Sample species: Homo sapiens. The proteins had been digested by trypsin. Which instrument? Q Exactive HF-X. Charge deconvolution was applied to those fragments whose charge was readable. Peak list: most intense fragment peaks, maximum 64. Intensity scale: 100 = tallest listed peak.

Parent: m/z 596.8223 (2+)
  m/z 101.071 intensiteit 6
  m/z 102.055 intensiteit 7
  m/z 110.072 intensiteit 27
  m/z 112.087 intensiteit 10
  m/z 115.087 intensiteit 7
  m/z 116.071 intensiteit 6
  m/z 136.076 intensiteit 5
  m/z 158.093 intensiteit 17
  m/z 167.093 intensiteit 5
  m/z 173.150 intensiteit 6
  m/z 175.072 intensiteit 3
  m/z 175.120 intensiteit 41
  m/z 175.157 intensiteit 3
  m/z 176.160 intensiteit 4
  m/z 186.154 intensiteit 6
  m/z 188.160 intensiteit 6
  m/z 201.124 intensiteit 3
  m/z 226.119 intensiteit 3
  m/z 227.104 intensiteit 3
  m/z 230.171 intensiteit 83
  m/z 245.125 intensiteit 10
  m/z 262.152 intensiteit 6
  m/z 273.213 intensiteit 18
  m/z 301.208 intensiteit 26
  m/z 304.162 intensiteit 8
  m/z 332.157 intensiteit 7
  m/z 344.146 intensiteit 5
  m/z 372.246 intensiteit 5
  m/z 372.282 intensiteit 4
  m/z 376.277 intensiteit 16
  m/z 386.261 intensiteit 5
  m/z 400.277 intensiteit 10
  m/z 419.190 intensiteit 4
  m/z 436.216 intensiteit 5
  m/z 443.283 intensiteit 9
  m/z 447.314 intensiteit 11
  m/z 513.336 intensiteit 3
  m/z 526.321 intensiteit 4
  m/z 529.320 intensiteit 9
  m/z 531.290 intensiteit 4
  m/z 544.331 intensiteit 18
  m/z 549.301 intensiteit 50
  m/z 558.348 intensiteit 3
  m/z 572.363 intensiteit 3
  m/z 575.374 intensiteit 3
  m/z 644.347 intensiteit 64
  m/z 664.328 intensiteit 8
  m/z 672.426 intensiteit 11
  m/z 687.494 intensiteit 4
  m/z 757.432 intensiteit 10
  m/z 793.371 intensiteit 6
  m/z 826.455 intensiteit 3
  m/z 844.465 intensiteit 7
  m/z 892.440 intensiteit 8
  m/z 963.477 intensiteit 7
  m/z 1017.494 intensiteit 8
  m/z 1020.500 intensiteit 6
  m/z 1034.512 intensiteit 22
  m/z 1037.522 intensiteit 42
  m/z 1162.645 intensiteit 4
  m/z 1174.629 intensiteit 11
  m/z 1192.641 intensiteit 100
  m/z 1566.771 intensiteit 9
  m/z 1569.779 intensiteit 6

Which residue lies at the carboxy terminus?
Arginine, symbol R.

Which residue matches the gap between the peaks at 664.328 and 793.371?
For a gap of 129.043, the match is glutamate (E), with residue mass 129.043.

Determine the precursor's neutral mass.
1191.630 Da, from (m/z − 1.00728) × 2.

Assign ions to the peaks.
102.055: imm E
112.087: imm R-NH3
158.093: y1-NH3
175.120: y1
230.171: intact tag
245.125: y2-NH3
262.152: y2
273.213: a1
301.208: b1
332.157: y3-NH3
344.146: int. VED
372.282: a2
400.277: b2
419.190: y4-NH3
436.216: y4
529.320: b3
531.290: y5-H2O
549.301: y5
644.347: b4
664.328: y6
757.432: b5
793.371: y7
826.455: b6-H2O
844.465: b6
892.440: y8
1192.641: p

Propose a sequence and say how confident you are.
(tmt)-AVEDISSSR (confidence 99%)

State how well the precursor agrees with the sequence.
m/z calculated: 596.8222. Resulting error: +0.2 ppm.

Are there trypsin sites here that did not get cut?
There are none.

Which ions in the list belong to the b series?
b1, b2, b3, b4, b5 and b6.